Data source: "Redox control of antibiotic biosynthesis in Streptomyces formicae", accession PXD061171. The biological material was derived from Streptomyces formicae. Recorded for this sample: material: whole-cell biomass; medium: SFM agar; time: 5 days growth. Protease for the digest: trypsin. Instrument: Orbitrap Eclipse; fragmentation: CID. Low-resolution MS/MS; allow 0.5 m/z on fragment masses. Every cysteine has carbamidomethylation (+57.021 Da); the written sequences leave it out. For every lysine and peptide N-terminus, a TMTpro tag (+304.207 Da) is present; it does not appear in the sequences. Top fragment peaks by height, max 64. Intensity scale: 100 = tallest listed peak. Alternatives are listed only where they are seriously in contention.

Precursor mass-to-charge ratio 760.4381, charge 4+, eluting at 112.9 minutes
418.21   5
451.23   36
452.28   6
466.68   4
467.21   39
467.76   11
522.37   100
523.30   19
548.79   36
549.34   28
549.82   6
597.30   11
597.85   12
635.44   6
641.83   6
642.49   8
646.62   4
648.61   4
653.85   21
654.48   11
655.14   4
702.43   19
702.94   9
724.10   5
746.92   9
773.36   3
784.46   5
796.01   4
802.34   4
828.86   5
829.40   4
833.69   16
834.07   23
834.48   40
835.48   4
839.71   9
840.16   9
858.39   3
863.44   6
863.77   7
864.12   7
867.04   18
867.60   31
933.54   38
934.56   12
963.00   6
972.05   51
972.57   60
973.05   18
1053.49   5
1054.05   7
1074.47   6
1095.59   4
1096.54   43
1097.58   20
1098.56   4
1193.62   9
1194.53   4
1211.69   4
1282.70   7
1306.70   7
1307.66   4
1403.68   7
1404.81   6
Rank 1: ISEAEVYPLPGPLDLTGLFSIAK
Assignment confidence: highly likely
Other possibilities: n/a
Error: -0.1 ppm | Backbone bonds with an ion: 10 of 22 | Organism: Streptomyces formicae | Stretches of unproven order: S2-E5, G11-S20
Labelled peaks:
  522.37 y2
  972.57 y16^2
  1096.54 b7
  834.48 b5
  467.21 b6^2
  933.54 b6
  451.23 y1
  548.79 b7^2
  653.85 b9^2
  1097.58 b7 M+1
  702.43 b10^2
  523.30 y2 M+1
  867.04 y14^2
  934.56 b6 M+1
  597.30 b8^2
  1193.62 b8
  1306.70 b9
  1403.68 b10
  635.44 y3
  452.28 y1 M+1
  1404.81 b10 M+1
  418.21 b1
  1194.53 b8 M+1
  1307.66 b9 M+1
  835.48 b5 M+1